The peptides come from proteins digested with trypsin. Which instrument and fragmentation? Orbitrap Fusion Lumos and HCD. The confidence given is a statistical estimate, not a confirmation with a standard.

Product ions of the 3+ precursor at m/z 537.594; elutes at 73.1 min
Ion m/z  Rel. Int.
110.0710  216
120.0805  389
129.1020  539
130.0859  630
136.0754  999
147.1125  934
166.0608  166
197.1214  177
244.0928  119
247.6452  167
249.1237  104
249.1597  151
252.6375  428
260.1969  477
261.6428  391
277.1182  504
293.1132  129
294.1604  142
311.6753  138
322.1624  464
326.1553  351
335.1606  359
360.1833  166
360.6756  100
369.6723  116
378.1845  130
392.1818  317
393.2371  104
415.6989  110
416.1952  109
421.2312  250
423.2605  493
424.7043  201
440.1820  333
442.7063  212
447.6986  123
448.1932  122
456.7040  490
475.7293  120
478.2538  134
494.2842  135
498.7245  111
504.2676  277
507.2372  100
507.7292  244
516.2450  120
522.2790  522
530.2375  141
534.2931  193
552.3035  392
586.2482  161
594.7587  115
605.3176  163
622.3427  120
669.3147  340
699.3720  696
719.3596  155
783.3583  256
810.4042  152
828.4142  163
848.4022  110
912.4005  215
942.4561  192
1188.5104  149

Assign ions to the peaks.
110.0710 is immonium H, 120.0805 is immonium F, 129.1020 is y_1-H2O, 130.0859 is y_1-NH3, 136.0754 is immonium Y, 147.1125 is y_1, 166.0608 is b_1, 244.0928 is internal NE, 249.1237 is internal EF-CO, 252.6375 is b_4-H2O++, 260.1969 is y_2, 261.6428 is b_4++, 277.1182 is internal EF, 293.1132 is internal EY, 322.1624 is b_2, 326.1553 is b_5-H2O++, 335.1606 is b_5++, 392.1818 is b_6++, 393.2371 is a_3, 421.2312 is b_3, 423.2605 is y_3, 440.1820 is internal FEY, 447.6986 is b_7-H2O++, 448.1932 is b_7-NH3++, 456.7040 is b_7++, 494.2842 is a_4, 504.2676 is b_4-H2O, 522.2790 is b_4, 530.2375 is b_8++, 534.2931 is y_4-H2O, 552.3035 is y_4, 586.2482 is b_9-NH3++, 594.7587 is b_9++, 605.3176 is b_5-CH4SO, 669.3147 is b_5, 699.3720 is y_5, 719.3596 is b_6-CH4SO, 783.3583 is b_6, 810.4042 is y_6-H2O, 828.4142 is y_6, 848.4022 is b_7-CH4SO, 912.4005 is b_7, 942.4561 is y_7, 1188.5104 is b_9

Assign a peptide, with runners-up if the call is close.
[Formyl]-HRVTM[Oxidation]NEFEYLK (confidence 0.90)

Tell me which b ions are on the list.
b1, b2, b3, b4, b5, b6, b7, b8 and b9.